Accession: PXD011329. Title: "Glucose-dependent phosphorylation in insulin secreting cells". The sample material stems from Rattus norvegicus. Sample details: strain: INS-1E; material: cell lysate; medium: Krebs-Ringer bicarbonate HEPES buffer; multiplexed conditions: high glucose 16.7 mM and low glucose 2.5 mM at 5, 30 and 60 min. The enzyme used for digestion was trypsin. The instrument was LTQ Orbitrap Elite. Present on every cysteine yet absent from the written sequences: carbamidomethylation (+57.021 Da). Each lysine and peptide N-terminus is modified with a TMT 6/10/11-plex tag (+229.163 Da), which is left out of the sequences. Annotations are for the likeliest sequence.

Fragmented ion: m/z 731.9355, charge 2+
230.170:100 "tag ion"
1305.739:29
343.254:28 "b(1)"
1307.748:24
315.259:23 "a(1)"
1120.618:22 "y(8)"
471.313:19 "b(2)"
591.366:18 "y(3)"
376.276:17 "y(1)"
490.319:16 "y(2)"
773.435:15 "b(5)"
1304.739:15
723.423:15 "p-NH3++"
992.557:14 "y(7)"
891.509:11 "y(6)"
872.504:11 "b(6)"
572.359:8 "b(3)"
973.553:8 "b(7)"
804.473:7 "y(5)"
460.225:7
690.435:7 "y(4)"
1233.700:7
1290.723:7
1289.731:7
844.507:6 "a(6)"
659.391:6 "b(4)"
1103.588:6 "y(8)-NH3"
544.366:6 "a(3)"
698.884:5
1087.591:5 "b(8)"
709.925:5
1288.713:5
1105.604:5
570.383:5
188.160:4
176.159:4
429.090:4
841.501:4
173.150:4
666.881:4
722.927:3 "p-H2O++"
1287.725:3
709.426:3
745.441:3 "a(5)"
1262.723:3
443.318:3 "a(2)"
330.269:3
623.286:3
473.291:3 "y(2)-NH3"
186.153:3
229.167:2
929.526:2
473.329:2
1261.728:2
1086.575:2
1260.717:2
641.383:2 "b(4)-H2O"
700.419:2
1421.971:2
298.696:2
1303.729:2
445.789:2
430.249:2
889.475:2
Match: IQTSNVTNK (confidence 0.99)
Mods: only the fixed ones
Explained intensity: 67%
Cleavages seen: 8 of 8
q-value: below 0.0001
Residues whose order the peaks leave open: none